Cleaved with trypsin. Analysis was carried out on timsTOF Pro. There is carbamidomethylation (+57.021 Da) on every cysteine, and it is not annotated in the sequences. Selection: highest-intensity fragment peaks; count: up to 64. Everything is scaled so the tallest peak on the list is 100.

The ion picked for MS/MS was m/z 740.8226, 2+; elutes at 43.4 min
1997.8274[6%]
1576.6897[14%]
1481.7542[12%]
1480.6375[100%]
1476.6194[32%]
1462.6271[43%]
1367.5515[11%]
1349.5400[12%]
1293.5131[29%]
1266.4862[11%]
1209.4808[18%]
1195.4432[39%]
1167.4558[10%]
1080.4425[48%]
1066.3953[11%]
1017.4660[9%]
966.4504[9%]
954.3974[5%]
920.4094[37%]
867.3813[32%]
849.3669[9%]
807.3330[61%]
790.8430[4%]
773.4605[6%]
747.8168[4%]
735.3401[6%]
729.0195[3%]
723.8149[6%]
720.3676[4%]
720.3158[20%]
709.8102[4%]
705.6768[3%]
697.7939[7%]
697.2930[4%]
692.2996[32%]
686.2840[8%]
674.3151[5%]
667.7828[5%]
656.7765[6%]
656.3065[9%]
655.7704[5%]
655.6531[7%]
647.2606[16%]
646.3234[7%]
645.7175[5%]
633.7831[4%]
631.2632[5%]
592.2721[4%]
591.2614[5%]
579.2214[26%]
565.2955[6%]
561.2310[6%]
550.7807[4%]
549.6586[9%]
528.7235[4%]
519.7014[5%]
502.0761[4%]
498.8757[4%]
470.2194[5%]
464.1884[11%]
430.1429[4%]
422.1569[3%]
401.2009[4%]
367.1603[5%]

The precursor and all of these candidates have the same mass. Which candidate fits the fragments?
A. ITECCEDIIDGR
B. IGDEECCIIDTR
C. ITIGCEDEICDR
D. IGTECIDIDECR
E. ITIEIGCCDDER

Answer: D
How many b and y ions match? 2 for A, 2 for B, 5 for C, 12 for D and 2 for E.

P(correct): 99%
Peak assignments:
| m/z | ion |
|---|---|
| 1480.6375 | prec |
| 807.3330 | y6 |
| 1080.4425 | y8 |
| 920.4094 | y7 |
| 692.2996 | y5 |
| 1293.5131 | y10-17 |
| 579.2214 | y4 |
| 1209.4808 | y9 |
| 647.2606 | y10-17^2 |
| 1349.5400 | y11-18 |
| 464.1884 | y3 |
| 1367.5515 | y11 |
| 656.3065 | b6-18 |
| 646.3234 | a6 |
| 561.2310 | b5 |
| 655.7704 | y10^2 |
| 674.3151 | b6 |
| 401.2009 | b4 |